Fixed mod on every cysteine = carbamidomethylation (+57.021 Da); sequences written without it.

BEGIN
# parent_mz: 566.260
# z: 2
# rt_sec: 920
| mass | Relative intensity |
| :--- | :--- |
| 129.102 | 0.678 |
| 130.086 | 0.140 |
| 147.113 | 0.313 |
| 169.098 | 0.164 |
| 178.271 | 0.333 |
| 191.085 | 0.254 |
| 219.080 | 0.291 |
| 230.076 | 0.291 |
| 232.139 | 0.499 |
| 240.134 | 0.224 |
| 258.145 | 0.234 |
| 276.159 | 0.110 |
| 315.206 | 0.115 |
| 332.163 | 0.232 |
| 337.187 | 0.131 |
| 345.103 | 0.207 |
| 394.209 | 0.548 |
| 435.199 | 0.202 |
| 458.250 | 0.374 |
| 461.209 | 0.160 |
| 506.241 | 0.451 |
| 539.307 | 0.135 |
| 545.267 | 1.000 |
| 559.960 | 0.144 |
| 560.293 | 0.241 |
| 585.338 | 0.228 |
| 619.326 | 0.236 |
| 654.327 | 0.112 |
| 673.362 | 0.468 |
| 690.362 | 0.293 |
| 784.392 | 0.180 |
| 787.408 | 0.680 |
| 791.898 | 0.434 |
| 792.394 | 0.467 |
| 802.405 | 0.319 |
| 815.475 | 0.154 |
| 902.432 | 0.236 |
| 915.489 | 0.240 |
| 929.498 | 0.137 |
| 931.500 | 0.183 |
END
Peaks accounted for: 129.10 y1-H2O+; 130.09 y1-NH3+; 147.11 y1+; 230.08 b3+; 258.15 y2-NH3+; 345.10 b4+; 394.21 y7++; 435.20 y3+; 506.24 y4+; 619.33 y5+; 690.36 y6+; 787.41 y7+; 902.43 y8+
Top hit: GGDDPAIACQK [0.99]
PTMs: only the fixed ones
Formula: C45H74N14O18S
Calculated mass: 1130.5026 Da
Bond coverage: 7 of 10
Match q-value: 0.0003
Protein: N(4)-(beta-N-acetylglucosaminyl)-L-asparaginase (Aga, Q64191)
Residues: 278-288
Neutral mass: 1130.505 Da
Order not shown by the fragments: G1-D3, C9-Q10

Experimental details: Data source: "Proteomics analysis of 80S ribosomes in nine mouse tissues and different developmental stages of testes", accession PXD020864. The analysed material came from Mus musculus. The study profiles the protein composition of 80S monosomes purified from nine adult mouse tissues to look for tissue-specific ribosome heterogeneity. It also profiles testes at 1, 2, 3 and 4 weeks after birth to follow ribosome composition during testis development. Sample conditions: material: testis; time: adult; extract: 80S ribosome (monosome) proteins. Protein digestion was performed with trypsin. Spectra from Orbitrap Fusion Lumos, fragmentation method HCD.